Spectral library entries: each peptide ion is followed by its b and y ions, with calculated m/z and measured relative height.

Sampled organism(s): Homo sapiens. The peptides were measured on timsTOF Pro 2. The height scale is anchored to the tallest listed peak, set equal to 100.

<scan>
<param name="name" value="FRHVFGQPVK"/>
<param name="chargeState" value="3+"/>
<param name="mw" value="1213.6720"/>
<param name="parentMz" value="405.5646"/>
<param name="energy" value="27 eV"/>
<mz>270.656 304.177 343.234 344.190 372.701 436.730 441.236 528.314 540.304 675.382 687.373 744.394 872.453</mz>
<intensity>95 9 57 64 26 70 100 59 55 36 40 64 25</intensity>
<label>"b4 2+" "b2" "y3" "b5 2+" "b6 2+" "b7 2+" "b3" "y5" "b4" "y6" "b5" "b6" "b7"</label>
</scan>

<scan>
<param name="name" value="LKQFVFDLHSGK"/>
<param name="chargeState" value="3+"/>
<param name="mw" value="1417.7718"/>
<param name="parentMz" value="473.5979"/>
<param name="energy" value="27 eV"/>
<mz>291.166 328.672 428.225 541.309 589.304 616.382 656.336 803.405 902.473</mz>
<intensity>100 39 89 60 12 12 100 73 12</intensity>
<label>"y3" "y6 2+" "y4" "y5" "y10 2+" "b5" "y6" "y7" "y8"</label>
</scan>

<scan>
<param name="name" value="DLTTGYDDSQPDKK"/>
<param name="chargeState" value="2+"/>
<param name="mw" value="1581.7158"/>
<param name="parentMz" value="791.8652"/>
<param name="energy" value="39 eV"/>
<mz>229.118 275.208 330.166 431.214 487.287 488.235 615.346 651.298 702.378 766.325 817.405 881.352 932.432 968.384 1095.495 1096.443 1152.517 1253.564 1308.523 1354.612</mz>
<intensity>36 26 21 21 100 10 13 18 13 5 10 35 23 12 10 17 47 39 11 6</intensity>
<label>"b2" "y2" "b3" "b4" "y4" "b5" "y5" "b6" "y6" "b7" "y7" "b8" "y8" "b9" "y9" "b10" "y10" "y11" "b12" "y12"</label>
</scan>

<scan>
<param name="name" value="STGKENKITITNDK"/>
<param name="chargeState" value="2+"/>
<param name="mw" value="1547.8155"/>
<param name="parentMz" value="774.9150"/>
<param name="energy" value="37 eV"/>
<mz>477.230 617.289 691.362 1175.627 1402.717</mz>
<intensity>38 89 100 55 64</intensity>
<label>"y4" "b6" "y6" "y10" "b13"</label>
</scan>

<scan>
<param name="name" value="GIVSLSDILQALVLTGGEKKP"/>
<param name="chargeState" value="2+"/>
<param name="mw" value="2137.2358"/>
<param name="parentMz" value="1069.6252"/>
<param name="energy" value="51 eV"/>
<mz>244.166 270.181 357.213 372.261 557.329 615.346 672.356 716.394 785.440 829.478 898.524 928.546 1026.583 1041.630 1097.620 1112.667 1210.704 1240.726 1353.810 1466.894</mz>
<intensity>100 24 32 37 7 7 48 34 7 41 15 14 15 14 7 34 7 18 34 14</intensity>
<label>"y2" "b3" "b4" "y3" "b6" "y6" "b7" "y7" "b8" "y8" "b9" "y9" "b10" "y10" "b11" "y11" "b12" "y12" "y13" "y14"</label>
</scan>